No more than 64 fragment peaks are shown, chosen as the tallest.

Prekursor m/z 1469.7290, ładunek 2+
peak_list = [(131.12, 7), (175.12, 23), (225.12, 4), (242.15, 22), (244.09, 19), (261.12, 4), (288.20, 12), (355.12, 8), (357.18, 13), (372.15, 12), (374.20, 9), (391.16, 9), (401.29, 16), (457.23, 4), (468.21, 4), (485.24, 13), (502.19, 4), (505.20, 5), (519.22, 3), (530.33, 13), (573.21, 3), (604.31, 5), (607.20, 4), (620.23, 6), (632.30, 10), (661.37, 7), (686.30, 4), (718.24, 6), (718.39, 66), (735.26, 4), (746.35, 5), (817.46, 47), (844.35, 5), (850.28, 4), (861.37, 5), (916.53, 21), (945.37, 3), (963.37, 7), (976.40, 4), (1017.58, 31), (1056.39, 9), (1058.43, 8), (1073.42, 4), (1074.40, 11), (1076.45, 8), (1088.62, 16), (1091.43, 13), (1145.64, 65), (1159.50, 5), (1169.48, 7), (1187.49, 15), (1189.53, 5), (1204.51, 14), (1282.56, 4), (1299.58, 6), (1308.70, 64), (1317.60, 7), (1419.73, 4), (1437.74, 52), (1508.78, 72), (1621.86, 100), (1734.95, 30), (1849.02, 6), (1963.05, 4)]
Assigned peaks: 175.12 [y1+ +R]; 288.20 [y2+ +L]; 401.29 [y3+ +I]; 530.33 [y4+ +E]; 661.37 [y5+ +M]; 718.39 [y6+ +G]; 817.46 [y7+ +V]; 916.53 [y8+ +V]; 1017.58 [y9+ +T]; 1088.62 [y10+ +A]; 1145.64 [y11+ +G]; 1308.70 [y12+ +Y]; 1437.74 [y13+ +E]; 1508.78 [y14+ +A]; 1621.86 [y15+ +L]; 1734.95 [y16+ +I]; 1963.05 [y18+ +DL]; 242.15 [b2+ +LQ]; 357.18 [b3+ +D]; 485.24 [b4+ +Q]; 632.30 [b5+ +F]; 746.35 [b6+ +N]; 861.37 [b7+ +D]; 976.40 [b8+ +D]; 1091.43 [b9+ +D]; 1204.51 [b10+ +L]; 1317.60 [b11+ +I]; 1419.73 [y13-H2O+]; 225.12 [b2-NH3+]; 468.21 [b4-NH3+]; 844.35 [b7-NH3+]; 1073.42 [b9-H2O+]; 1074.40 [b9-NH3+]; 1187.49 [b10-NH3+]; 1299.58 [b11-H2O+]; 604.31 [a5+]; 244.09 [QD internal]; 372.15 [QDQ internal]; 391.16 [DQF internal]; 457.23 [DDLI internal]; 519.22 [QDQF internal]
Peptide matches:
- LQDQFNDDDLILAEYGATVVGMEILR | 99%
PTMs: none | Formula: C129H204N32O44S | Calculated mass: 2937.4430 Da | Precursor error: +0.2 ppm | Intensity explained: 87% | Cleavages seen: 24 of 25 | Precursor neutral mass: 2937.443 Da | Residues the ladder does not order: L1-Q2

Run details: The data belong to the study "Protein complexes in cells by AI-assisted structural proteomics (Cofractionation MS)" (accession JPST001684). The sample under study is from Bacillus subtilis subsp. subtilis str. 168. The sample: strain: 168. Proteolysis: trypsin. The experiment used Q Exactive as its mass spectrometer.